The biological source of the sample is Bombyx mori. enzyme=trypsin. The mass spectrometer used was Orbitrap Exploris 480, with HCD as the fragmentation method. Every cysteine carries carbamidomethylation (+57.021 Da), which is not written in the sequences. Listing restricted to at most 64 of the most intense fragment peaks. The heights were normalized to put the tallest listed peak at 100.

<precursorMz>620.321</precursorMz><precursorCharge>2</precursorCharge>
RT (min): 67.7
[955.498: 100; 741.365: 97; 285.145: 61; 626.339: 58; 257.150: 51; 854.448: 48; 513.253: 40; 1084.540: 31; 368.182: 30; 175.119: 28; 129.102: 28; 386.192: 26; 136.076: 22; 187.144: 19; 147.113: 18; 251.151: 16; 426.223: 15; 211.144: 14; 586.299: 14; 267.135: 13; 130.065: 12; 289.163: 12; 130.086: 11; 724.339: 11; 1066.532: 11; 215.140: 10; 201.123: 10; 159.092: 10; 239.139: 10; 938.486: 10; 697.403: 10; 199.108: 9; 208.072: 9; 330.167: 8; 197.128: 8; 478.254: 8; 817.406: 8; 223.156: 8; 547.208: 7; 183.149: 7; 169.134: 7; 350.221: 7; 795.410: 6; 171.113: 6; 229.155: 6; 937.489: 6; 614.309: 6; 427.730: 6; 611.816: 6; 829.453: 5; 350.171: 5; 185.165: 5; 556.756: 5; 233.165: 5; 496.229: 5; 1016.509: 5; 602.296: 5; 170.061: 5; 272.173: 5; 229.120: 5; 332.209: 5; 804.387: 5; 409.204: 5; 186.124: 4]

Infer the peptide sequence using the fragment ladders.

Precursor record: m/z 620.321 | charge 2+ | neutral mass 1238.627 Da.

y ions: C-terminus first, starting mass water plus a proton (19.018):
y1 175.119: +156.101 = R
y2 289.163: +114.044 = N
y3 426.223: +137.060 = H
y4 513.253: +87.030 = S
y5 626.339: +113.086 = L/I
y6 741.365: +115.026 = D
y7 854.448: +113.083 = L/I
y8 955.498: +101.050 = T
y9 1084.540: +129.042 = E
Delta (MH+ - last y): 155.09 = L/I with the terminal +42.01

b series (read from the N-terminus; start 1.007, a proton):
b2 285.145: +284.138 = maybe F + H; order not shown
b3 386.192: +101.047 = T
b5 614.309: +228.117 = maybe D + L/I, or E + V; order not shown

Assigned peptide [Acetyl]-LETIDLSHNR, theoretical mass 1238.626 Da. Caveat: nothing in these steps tells L from I.

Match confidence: 85%
Peak labels:
175.12 y1
187.14 internal-TI-CO
197.13 internal-TI-H2O
201.12 internal-LS
215.14 internal-TI
229.12 internal-ID
257.15 a2
267.14 b2-H2O
285.15 b2
289.16 y2
330.17 internal-TID
368.18 b3-H2O
386.19 b3
426.22 y3
427.73 y7++
478.25 y8++
496.23 y4-NH3
513.25 y4
614.31 b5
626.34 y5
724.34 y6-NH3
741.37 y6
854.45 y7
937.49 y8-H2O
955.50 y8
1066.53 y9-H2O
1084.54 y9